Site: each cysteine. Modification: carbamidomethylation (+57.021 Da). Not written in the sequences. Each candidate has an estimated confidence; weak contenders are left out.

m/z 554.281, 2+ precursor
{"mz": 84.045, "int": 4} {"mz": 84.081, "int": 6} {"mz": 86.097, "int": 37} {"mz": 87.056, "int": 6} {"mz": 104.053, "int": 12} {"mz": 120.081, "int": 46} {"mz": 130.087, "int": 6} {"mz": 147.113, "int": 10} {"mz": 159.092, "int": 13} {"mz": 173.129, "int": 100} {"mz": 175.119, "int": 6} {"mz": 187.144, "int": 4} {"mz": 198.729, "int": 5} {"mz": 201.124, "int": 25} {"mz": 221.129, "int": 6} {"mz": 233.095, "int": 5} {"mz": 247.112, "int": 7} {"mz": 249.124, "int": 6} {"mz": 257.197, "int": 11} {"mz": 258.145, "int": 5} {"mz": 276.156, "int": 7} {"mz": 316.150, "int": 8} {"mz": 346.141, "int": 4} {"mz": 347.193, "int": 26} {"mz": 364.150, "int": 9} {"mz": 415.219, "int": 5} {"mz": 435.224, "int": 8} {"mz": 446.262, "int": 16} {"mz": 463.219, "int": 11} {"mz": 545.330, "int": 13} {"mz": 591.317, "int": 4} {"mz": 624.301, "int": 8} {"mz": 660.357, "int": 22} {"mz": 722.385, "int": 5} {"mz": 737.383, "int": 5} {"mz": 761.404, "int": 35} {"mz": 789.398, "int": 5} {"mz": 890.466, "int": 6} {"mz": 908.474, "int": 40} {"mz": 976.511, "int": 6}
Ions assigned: immonium L/I at 86.097 | immonium M at 104.053 | y1 at 175.119 | y8 at 976.511 | immonium E-H2O at 84.045
Assignment: MSDEIIMLR
Chance of being right: 0.90
Mods: none
Chemical formula: C46H82N12O15S2
Theoretical neutral mass: 1106.5464 Da
Explained intensity: 12%
Backbone bonds with an ion: 2 of 8
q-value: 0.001
Protein match: Outer membrane protein (FUT82_11225, A0A0B7GUJ8)
Position in protein: 61-69
Order not shown by the fragments: S2-L8
Probably mixed in: SLFTDVVAEK, 2+, precursor 554.80. Ions: y1 at 147.113 | b2 at 201.124 | y2 at 276.156 | y3 at 347.193 | y4 at 446.262 | y5 at 545.330 | y6 at 660.357 | y7 at 761.404 | y8 at 908.474

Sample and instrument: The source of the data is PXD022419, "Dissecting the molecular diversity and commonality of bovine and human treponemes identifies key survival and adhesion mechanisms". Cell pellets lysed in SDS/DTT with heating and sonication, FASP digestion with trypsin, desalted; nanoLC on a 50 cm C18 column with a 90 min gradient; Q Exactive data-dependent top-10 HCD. Conditions of this sample: organism: Treponema phagedenis; material: cell pellet. Digested with trypsin. The mass spectrometer used for acquisition was Q Exactive.